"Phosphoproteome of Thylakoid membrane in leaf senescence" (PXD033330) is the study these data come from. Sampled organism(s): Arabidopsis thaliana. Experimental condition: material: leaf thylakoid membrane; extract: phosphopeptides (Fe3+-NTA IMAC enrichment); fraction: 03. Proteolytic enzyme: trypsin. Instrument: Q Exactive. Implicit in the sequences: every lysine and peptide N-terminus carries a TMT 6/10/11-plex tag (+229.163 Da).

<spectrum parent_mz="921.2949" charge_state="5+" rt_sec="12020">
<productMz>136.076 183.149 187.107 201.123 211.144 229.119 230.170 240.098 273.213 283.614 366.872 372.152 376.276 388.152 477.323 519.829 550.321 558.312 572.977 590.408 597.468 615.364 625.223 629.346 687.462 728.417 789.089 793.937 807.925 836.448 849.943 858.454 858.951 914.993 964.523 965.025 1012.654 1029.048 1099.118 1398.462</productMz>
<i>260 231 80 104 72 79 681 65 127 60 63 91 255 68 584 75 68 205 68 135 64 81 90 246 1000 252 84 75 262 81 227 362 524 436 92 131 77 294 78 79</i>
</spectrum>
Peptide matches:
1. AQEAVVNGRPFSETLVEVLYNINEQLQTDDVDVPLTK (90%)
Theoretical neutral mass: 4601.4270 Da
Matched intensity: 84%
Bonds covered: 12 of 36
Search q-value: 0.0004
Measured neutral mass: 4601.438 Da
Order taken from the database: A1-E3, V6-E13, V18-V33
Explained peaks:
y4 687.462
intact tag 230.170
y2 477.323
b14²⁺ 13C 858.951
b15²⁺ 914.993
b14²⁺ 858.454
b17²⁺ 1029.048
b13²⁺ 807.925
Imm-Y 136.076
y1 376.276
b5 728.417
b4 629.346
internal-PL-CO 183.149
b14-NH3²⁺ 849.943
b3 558.312
y3 590.408
b16²⁺ 13C 965.025
a1 273.213
internal-VE-CO 201.123
b16²⁺ 964.523
internal-NEQ 372.152
internal-VE 229.119
internal-PL 211.144